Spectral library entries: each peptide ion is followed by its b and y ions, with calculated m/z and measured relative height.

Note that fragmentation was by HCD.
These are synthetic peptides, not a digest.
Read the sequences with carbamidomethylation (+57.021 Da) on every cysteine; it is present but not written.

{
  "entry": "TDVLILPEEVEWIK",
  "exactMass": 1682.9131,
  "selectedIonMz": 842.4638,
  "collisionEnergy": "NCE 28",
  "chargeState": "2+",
  "mz": [147.113, 217.082, 260.197, 316.150, 429.234, 446.276, 515.266, 542.318, 571.808, 575.319, 655.403, 674.387, 803.430, 932.472, 1029.525, 1109.609, 1142.609, 1255.693, 1368.777],
  "ab": [2, 9, 2, 53, 59, 5, 4, 47, 4, 4, 13, 2, 2, 2, 100, 1, 57, 23, 7],
  "assignment": ["y1", "b2", "y2", "b3", "b4", "y3", "y8(2+)", "b5", "y9(2+)", "y4", "b6", "y5", "y6", "y7", "y8", "b10", "y9", "y10", "y11"]
}

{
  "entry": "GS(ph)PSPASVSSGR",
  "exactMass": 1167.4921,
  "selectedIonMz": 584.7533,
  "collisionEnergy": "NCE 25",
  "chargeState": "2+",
  "mz": [175.119, 225.027, 232.140, 319.172, 380.701, 406.204, 409.112, 424.217, 472.743, 505.273, 577.202, 592.305, 663.342, 760.395, 847.427, 944.480],
  "ab": [1, 2, 1, 2, 20, 15, 8, 1, 56, 8, 1, 13, 5, 100, 24, 4],
  "assignment": ["y1", "b2", "y2", "y3", "y8(2+)", "y4", "b4", "y9(2+)", "y10(2+)", "y5", "b6", "y6", "y7", "y8", "y9", "y10"]
}

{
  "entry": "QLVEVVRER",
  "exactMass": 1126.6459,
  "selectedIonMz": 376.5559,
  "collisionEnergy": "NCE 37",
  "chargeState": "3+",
  "mz": [175.119, 230.635, 280.169, 304.162, 329.703, 394.225, 443.759, 460.263, 477.274, 500.301, 559.331, 658.399, 787.442],
  "ab": [56, 4, 12, 23, 66, 90, 100, 4, 1, 16, 8, 7, 7],
  "assignment": ["y1", "y3(2+)", "y4(2+)", "y2", "y5(2+)", "y6(2+)", "y7(2+)", "y3", "b8(2+)", "y8(2+)", "y4", "y5", "y6"]
}

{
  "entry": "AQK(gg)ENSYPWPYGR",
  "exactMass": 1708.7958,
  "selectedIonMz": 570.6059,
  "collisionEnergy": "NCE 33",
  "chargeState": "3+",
  "mz": [175.119, 200.103, 232.140, 246.632, 339.672, 386.683, 388.198, 395.204, 442.241, 492.257, 658.307, 678.336, 685.326, 755.857, 772.358, 775.389, 935.422, 938.452],
  "ab": [6, 8, 2, 6, 1, 2, 11, 5, 3, 100, 2, 17, 2, 1, 10, 99, 6, 1],
  "assignment": ["y1", "b2", "y2", "y4(2+)", "y5(2+)", "b6(2+)", "y6(2+)", "y3", "b3", "y4", "b10(2+)", "y5", "b5", "y11(2+)", "b6", "y6", "b7", "y7"]
}

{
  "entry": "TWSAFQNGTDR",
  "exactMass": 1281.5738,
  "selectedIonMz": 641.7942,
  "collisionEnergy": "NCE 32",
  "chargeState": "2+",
  "mz": [175.119, 288.134, 375.166, 419.196, 446.203, 448.215, 562.258, 690.317, 837.385, 908.422, 995.454],
  "ab": [12, 30, 4, 2, 2, 7, 12, 15, 26, 22, 100],
  "assignment": ["y1", "b2", "b3", "y7(2+)", "b4", "y4", "y5", "y6", "y7", "y8", "y9"]
}

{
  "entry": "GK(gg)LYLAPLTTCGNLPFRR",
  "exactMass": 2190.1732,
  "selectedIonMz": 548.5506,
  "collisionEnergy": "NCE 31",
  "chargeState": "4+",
  "mz": [175.119, 300.167, 380.721, 413.251, 429.248, 430.248, 477.922, 501.601, 510.264, 560.788, 575.341, 576.314, 611.311, 667.854, 689.398, 716.380, 751.898, 752.385, 760.435, 808.440, 808.927, 857.488],
  "ab": [3, 2, 2, 4, 2, 3, 30, 1, 8, 18, 3, 9, 79, 37, 14, 100, 8, 8, 22, 3, 3, 1],
  "assignment": ["y1", "b2", "b6(2+)", "b3", "b7(2+)", "y7(2+)", "y12(3+)", "y13(3+)", "y8(2+)", "y9(2+)", "y4", "b4", "y10(2+)", "y11(2+)", "b5", "y12(2+)", "y13(2+)", "b13(2+)", "b6", "y14(2+)", "b14(2+)", "b7"]
}

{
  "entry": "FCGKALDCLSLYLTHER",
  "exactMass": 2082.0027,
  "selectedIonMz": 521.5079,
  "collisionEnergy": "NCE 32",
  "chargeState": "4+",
  "mz": [175.119, 221.114, 271.638, 304.162, 308.106, 328.180, 365.128, 396.689, 409.711, 441.220, 466.253, 476.704, 509.769, 533.246, 542.268, 564.260, 566.311, 573.635, 576.762, 592.642, 633.305, 645.985, 646.327, 655.352, 677.344, 703.840, 760.382, 792.371, 795.901, 818.416, 931.500, 952.402, 1018.532, 1131.616, 1152.518, 1265.602],
  "ab": [16, 9, 17, 14, 21, 11, 2, 7, 32, 38, 15, 9, 35, 4, 100, 4, 14, 2, 12, 20, 4, 24, 44, 75, 7, 11, 8, 7, 12, 69, 18, 9, 30, 4, 2, 2],
  "assignment": ["y1", "y3(2+)", "y4(2+)", "y2", "b2", "y5(2+)", "b3", "b7(2+)", "y6(2+)", "y3", "y7(2+)", "b8(2+)", "y8(2+)", "b9(2+)", "y4", "b5", "y9(2+)", "y14(3+)", "b10(2+)", "y15(3+)", "b11(2+)", "y16(3+)", "y10(2+)", "y5", "b6", "y11(2+)", "y12(2+)", "b7", "y13(2+)", "y6", "y7", "b8", "y8", "y9", "b10", "b11"]
}

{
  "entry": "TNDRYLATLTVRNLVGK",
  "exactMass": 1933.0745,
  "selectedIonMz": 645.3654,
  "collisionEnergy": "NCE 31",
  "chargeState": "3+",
  "mz": [147.113, 204.134, 303.203, 759.905, 816.447, 834.410, 865.981, 886.547, 894.492, 935.458],
  "ab": [33, 83, 8, 25, 42, 8, 100, 17, 42, 17],
  "assignment": ["y1", "y2", "y3", "b13(2+)", "b14(2+)", "b7", "b15(2+)", "y8", "b16(2+)", "b8"]
}

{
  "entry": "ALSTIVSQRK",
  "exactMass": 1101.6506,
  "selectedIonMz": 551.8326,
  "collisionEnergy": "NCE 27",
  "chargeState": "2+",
  "mz": [147.113, 185.128, 272.160, 303.214, 309.190, 365.732, 373.208, 416.256, 431.272, 459.772, 478.780, 486.292, 516.314, 518.305, 585.361, 617.373, 730.457, 831.505, 918.537, 956.552],
  "ab": [4, 35, 10, 3, 2, 6, 12, 21, 6, 100, 1, 9, 19, 43, 3, 79, 24, 15, 43, 2],
  "assignment": ["y1", "b2", "b3", "y2", "y5(2+)", "y6(2+)", "b4", "y7(2+)", "y3", "y8(2+)", "b9(2+)", "b5", "y9(2+)", "y4", "b6", "y5", "y6", "y7", "y8", "b9"]
}